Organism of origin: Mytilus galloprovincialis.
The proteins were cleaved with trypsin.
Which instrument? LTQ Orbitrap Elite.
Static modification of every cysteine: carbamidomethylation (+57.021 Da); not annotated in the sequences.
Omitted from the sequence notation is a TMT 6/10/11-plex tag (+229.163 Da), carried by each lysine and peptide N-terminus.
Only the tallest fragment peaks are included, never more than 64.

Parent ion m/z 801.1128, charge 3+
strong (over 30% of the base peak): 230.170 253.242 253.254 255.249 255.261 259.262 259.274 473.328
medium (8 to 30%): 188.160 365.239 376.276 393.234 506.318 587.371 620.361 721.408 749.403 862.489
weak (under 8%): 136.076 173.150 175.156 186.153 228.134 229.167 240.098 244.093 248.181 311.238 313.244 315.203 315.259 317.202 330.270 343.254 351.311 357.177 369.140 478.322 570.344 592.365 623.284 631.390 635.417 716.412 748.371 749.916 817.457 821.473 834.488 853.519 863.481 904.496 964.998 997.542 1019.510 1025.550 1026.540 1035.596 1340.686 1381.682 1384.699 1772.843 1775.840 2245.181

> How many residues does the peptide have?
The peptide is 14 residues long.

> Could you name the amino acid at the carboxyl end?
Lysine, written K.

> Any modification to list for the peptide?
No, nothing to report.

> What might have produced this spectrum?
YINEIYKDSTENPK
Reliability: very strong, 99%

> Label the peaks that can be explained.
y1+ +K (376.28), y2+ +P (473.33), y3+ +N (587.37), y4+ +E (716.41), y5+ +T (817.46), y6+ +S (904.50), b1+ +Y (393.23), b2+ +I (506.32), b3+ +N (620.36), b4+ +E (749.40), b5+ +I (862.49), b6+ +Y (1025.55), b12++ (965.00), y3-NH3+ (570.34), a1+ (365.24), a2+ (478.32), a3+ (592.37), a4+ (721.41), a5+ (834.49), int(INE) (357.18), immonium Y (136.08), whole tag (230.17)

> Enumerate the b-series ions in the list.
b1, b2, b3, b4, b5, b6 and b12.

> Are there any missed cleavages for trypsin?
Missed sites: 1, after K7.

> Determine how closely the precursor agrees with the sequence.
Calculated m/z: 801.1121; error: +0.9 ppm.